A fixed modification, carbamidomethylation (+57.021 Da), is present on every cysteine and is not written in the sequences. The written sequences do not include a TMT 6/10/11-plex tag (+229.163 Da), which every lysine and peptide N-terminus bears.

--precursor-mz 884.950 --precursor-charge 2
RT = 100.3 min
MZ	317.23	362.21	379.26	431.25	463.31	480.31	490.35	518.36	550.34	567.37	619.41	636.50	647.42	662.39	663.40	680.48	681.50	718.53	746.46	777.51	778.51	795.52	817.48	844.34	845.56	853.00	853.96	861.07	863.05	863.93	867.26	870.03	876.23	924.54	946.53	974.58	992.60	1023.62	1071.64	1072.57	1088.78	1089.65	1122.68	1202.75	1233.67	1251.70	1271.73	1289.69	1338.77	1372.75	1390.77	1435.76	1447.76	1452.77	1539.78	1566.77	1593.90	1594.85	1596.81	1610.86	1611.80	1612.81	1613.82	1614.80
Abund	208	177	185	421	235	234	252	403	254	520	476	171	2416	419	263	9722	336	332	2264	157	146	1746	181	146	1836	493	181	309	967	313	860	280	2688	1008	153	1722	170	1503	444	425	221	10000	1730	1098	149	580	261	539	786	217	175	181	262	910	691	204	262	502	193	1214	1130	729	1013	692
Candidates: {"SNSEVVEDISTGFR": "very strong, 99%"}
PTMs: only the fixed ones
Molecular formula: C72[13C]4H122N19[15N]O28
Matched intensity: 80%
Protein: Tyrosine-protein kinase ITK/TSK (ITK, Q08881)
Neutral mass: 1767.885 Da
Residues the ladder does not order: none
Ions assigned: b1 (317.23), y3 (379.26), b2 (431.25), y4-17 (463.31), y4 (480.31), a3 (490.35), b3 (518.36), y5-17 (550.34), y5 (567.37), a4 (619.41), b4 (647.42), y6-18 (662.39), y6 (680.48), y6 isotope (681.50), a5 (718.53), b5 (746.46), y7-18 (777.51), y7 (795.52), b6 (845.56), precursor-18(2+) (876.23), y8 (924.54), b7 (974.58), y9 (1023.62), b8-18 (1071.64), b8 (1089.65), y10 (1122.68), b9 (1202.75), y11-18 (1233.67), y11 (1251.70), b10-18 (1271.73), b10 (1289.69), y12 (1338.77), b11-18 (1372.75), b11 (1390.77), y13-17 (1435.76), b12 (1447.76), y13 (1452.77), b13 (1594.85)

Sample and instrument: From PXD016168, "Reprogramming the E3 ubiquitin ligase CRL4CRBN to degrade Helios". The sample analysed here came from Homo sapiens. The protease here was trypsin. Instrument used: Orbitrap Fusion Lumos. Fragmentation used: CID. Fragment m/z values are accurate only to about 0.5.